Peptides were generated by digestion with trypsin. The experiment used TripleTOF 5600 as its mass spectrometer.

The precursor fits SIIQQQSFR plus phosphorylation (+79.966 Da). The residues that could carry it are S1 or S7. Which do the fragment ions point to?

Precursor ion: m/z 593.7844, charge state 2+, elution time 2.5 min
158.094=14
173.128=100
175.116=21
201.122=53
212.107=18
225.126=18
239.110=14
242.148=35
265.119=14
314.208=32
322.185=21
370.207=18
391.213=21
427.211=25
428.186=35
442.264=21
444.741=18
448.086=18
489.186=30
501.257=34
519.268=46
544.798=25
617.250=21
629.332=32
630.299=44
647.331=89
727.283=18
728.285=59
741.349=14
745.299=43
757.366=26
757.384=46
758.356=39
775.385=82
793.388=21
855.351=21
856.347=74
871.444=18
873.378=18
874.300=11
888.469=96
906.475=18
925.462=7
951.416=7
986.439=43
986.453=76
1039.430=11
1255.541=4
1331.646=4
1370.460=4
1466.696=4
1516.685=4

There is a fit between b2 at 201.122, y5 at 745.299 and y7 at 986.439 and S7, and none between b2 at 201.122, y5 at 745.299 and y7 at 986.439 and S1. The site is S7, that is, SIIQQQS(ph)FR.

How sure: very strong
Annotation: 158.094 = y1-NH3 | 173.128 = a2 | 175.116 = y1 | 201.122 = b2 | 242.148 = internal IQ | 314.208 = b3 | 322.185 = y2 | 370.207 = internal IQQ | 391.213 = y3-H3PO4 | 428.186 = y6-H2O^2 | 442.264 = b4 | 444.741 = y7-H3PO4^2 | 489.186 = y3 | 519.268 = y4-H3PO4 | 544.798 = prec-H3PO4^2 | 617.250 = y4 | 647.331 = y5-H3PO4 | 727.283 = y5-H2O | 728.285 = y5-NH3 | 745.299 = y5 | 775.385 = y6-H3PO4 | 855.351 = y6-H2O | 856.347 = y6-NH3 | 873.378 = y6 | 888.469 = y7-H3PO4 | 986.439 = y7